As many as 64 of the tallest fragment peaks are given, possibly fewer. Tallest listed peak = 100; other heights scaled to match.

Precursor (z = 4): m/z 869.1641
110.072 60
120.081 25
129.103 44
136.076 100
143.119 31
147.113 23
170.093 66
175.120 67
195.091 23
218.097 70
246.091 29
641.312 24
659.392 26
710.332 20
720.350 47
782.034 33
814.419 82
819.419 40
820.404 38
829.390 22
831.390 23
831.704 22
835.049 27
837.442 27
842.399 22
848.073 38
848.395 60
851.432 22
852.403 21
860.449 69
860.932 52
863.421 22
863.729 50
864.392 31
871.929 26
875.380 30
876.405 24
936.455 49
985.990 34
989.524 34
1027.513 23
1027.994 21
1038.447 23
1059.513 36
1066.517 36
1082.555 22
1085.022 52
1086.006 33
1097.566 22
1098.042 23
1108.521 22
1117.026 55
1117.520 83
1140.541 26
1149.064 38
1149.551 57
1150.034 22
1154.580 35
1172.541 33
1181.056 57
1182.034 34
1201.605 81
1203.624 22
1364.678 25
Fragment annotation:
ion	m/z
imm. Y	136.076
y(11)	1201.605
y(1)	175.120
imm. H	110.072
y(6)	720.350
y(7)	819.419
y(20)++	1154.580
y(9)	989.524
b(8)	875.380
y(12)	1364.678
b(6)	641.312
b(9)	1038.447
b(2)	195.091
y(19)++	1097.566
b(7)-H2O	710.332
Assignment: HGMTLTSM[Oxidation]YQNSNIQIHHYPN[Deamidated]GIVTVNC[Carbamidomethyl]AR, 85%
Mass error: +5.7 ppm
Bond coverage: 12 of 29
Taxon: Homo sapiens
Observed mass: 3472.627 Da

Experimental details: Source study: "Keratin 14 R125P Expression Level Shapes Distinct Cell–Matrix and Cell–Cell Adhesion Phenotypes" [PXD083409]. Origin (species): Homo sapiens. Recorded for this sample: material: integrin adhesion complexes from keratinocytes; time: 72 h culture; extract: DTBP-crosslinked integrin adhesion complex isolation, in-gel trypsin digestion. Digestion enzyme: trypsin. Spectra were acquired on Q Exactive HF.